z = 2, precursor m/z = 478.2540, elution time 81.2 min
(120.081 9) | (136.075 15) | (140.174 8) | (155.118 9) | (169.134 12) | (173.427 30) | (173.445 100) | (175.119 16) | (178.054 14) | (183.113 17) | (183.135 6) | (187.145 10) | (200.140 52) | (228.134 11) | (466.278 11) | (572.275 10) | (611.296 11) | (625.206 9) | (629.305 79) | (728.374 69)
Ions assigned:
- y5, 629.305
- y6, 728.374
- a2, 200.140
- y1, 175.119
- Imm-Y, 136.075
- y5-H2O, 611.296
- b2, 228.134
- Imm-F, 120.081
Assignment: NLVGFYSR
Match confidence: firm, 99%
PTMs: none; Molecular formula: C44H66N12O12; Precursor mass error: +1.2 ppm; Bonds covered: 3 of 7; Protein: Coiled-coil domain-containing protein 87 (Ccdc87, Q8CDL9); Protein's organism: Mus musculus; Measured neutral mass: 954.493 Da

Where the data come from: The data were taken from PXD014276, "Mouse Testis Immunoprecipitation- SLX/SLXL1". Taxonomy: Mus musculus. Sample conditions: material: testis lysate; treatment: SLX/SLXL1 antibody immunoprecipitation. Digestion was done with trypsin. Fragmentation technique: HCD.